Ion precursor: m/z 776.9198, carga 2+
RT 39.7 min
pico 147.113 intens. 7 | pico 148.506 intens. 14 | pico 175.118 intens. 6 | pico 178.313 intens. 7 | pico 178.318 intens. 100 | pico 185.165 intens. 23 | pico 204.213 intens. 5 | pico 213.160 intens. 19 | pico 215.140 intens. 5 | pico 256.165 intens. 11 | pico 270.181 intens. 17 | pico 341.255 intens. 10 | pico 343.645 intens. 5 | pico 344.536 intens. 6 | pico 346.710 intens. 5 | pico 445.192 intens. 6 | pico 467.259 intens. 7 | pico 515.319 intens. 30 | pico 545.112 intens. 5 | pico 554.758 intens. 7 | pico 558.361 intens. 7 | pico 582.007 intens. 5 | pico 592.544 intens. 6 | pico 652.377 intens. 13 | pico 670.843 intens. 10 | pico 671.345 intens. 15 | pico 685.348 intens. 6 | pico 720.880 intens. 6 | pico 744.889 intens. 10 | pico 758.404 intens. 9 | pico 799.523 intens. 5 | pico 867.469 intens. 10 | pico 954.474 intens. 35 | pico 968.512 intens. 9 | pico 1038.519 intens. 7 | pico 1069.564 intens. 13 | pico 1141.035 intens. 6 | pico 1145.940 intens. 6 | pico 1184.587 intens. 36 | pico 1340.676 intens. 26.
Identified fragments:
y11+	1184.587
y5+	515.319
y13+	1340.676
a2+	185.165
b2+	213.160
b3+	270.181
y13++ M+1	671.345
y10+	1069.564
y6+	652.377
int(VGV)	256.165
y13++	670.843
y8+	867.469
y9+	968.512
b10+	1038.519
y1+	147.113
Suggested sequence: LVGVDTTSQHPASLK
Match confidence: 99%
Also possible: none close
Chemical formula: C67H113N19O23
Monoisotopic mass: 1551.8257 Da
Backbone bonds with an ion: 9 of 14
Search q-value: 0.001

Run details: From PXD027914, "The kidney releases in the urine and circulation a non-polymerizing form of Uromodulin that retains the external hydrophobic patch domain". Conditions of this sample: organism: Homo sapiens; method: Orbitrap Fusion Lumos, trypsin digest, EThcD. Protease: trypsin. Fragmented by HCD.